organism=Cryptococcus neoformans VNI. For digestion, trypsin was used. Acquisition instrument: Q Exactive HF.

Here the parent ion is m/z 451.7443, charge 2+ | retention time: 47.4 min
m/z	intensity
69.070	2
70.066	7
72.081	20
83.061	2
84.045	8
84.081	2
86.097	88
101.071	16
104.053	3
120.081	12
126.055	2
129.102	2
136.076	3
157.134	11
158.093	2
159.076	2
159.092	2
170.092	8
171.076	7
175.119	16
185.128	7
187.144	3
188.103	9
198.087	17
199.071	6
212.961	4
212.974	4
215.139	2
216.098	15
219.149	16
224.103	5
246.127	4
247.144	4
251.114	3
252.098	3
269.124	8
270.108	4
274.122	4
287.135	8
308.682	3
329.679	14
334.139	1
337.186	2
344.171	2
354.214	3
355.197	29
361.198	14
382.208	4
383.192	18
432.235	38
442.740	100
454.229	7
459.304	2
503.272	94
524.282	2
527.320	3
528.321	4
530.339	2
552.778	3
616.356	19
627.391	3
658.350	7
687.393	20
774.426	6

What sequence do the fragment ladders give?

The 2+ precursor ion, m/z 451.7443, has neutral mass 901.474 Da.

The y series goes from the C-terminus, and its starting value is water plus a proton (19.018):
y1 175.119: +156.101 = R
y2 361.198: +186.079 = W
y3 432.235: +71.037 = A
y4 503.272: +71.037 = A
y5 616.356: +113.084 = L/I
y6 687.393: +71.037 = A
y7 774.426: +87.033 = S
From the last y ion to the whole peptide (MH+): 128.06 = Q

Start at 1.007 (a proton) and follow the b series from the N-terminus:
b2 216.098: +215.091 = possibly N + T, or Q + S (order not shown)
b3 287.135: +71.037 = A

Record: peptide QSAIAAWR, matched; mass 901.477 Da, calculated. Note that the steps do not separate L from I.

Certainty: very strong
Fragment annotation:
175.119	y1
361.198	y2
432.235	y3
503.272	y4
616.356	y5
308.682	y5(2+)
687.393	y6
774.426	y7
216.098	b2
287.135	b3
158.093	y1-17
344.171	y2-17
198.087	b2-18
199.071	b2-17
269.124	b3-18
270.108	b3-17
382.208	b4-18
383.192	b4-17
454.229	b5-17
524.282	b6-18
101.071	a1
188.103	a2
442.740	precursor-18(2+)
157.134	internal-AI-28
159.076	internal-SA
185.128	internal-AI
84.045	Imm-Q-17
86.097	Imm-L/I
159.092	Imm-W